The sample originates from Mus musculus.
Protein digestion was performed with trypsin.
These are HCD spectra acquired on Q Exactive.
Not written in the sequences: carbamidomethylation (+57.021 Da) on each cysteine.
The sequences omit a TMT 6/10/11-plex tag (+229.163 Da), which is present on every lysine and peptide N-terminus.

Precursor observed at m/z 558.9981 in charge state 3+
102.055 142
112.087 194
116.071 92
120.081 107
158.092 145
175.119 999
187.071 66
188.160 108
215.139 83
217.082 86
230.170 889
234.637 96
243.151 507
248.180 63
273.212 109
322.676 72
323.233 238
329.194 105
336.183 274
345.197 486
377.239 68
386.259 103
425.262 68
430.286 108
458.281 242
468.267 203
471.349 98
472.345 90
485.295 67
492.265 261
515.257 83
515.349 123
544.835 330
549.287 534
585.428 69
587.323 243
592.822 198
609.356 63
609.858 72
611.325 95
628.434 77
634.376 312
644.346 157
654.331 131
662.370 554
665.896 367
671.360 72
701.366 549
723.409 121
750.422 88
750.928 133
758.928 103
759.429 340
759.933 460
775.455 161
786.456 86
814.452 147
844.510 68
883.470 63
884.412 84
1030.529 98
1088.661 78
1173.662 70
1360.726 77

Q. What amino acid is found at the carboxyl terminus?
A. Arginine [R].

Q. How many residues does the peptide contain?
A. 11 amino acid residues.

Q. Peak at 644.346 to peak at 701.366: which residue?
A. They sit 57.020 apart, and that matches glycine (G) (residue mass 57.021).

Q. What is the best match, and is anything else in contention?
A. {"DLEGGISELKR": "very strong, 99%"}

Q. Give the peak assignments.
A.
- 175.119: y1
- 230.170: whole tag
- 701.366: b5
- 345.197: b1
- 665.896: y10^2
- 544.835: y8^2
- 587.323: b3
- 458.281: b2
- 323.233: y3^2
- 112.087: immonium R-NH3
- 644.346: b4
- 814.452: b6
- 158.092: y1-NH3
- 102.055: immonium E
- 515.349: y2-NH3
- 430.286: a2
- 1030.529: b8
- 786.456: a6
- 1088.661: y8
- 628.434: y3-NH3
- 609.858: y9^2 13C
- 844.510: y5-NH3
- 609.356: y9^2
- 883.470: b7-H2O
Probably mixed in: FDGILTEGEGPRR, charge 3, m/z 559.30; its peaks: y4 485.295, b2 492.265, b3 549.287, b4 662.370, y6 671.360, b5 775.455